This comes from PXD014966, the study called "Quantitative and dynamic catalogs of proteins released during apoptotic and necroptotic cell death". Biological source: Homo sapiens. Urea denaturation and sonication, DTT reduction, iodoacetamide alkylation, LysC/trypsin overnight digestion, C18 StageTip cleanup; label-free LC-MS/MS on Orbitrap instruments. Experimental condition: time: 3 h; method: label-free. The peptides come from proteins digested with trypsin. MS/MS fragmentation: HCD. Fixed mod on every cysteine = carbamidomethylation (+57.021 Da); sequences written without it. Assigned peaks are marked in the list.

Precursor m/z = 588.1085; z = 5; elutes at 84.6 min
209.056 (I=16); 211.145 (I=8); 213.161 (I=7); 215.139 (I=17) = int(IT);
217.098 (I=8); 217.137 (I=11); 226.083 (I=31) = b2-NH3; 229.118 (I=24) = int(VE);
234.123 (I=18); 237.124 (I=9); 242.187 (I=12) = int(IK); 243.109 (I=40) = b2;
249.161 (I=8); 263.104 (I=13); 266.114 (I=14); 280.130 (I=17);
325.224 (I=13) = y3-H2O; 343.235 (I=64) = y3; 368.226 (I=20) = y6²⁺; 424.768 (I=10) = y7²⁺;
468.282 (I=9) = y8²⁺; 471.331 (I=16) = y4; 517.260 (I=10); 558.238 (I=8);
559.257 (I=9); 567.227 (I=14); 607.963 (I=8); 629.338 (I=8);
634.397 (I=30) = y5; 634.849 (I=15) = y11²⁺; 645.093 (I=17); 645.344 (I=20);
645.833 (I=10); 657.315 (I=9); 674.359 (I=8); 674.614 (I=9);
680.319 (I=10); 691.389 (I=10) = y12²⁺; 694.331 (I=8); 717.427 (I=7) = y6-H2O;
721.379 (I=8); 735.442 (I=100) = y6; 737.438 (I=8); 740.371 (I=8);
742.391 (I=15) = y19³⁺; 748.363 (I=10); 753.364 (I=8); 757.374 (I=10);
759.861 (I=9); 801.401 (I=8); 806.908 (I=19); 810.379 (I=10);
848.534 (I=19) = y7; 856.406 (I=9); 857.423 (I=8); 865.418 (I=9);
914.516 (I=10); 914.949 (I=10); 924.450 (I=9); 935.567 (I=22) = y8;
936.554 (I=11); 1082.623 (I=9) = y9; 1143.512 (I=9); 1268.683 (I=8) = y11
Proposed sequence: NQVEIKPEM[+15.9949]IGHYLGEFSITYKPVK
Reliability: 90%
Other candidates: -
Chemical formula: C135H210N32O39S; Theoretical neutral mass: 2935.5154 Da; Explained intensity: 52%; Backbone bonds with an ion: 11 of 24; Species: Homo sapiens; Residues whose order the peaks leave open: N1-Q2, V3-K6, P7-Y13, G15-E16, P23-K25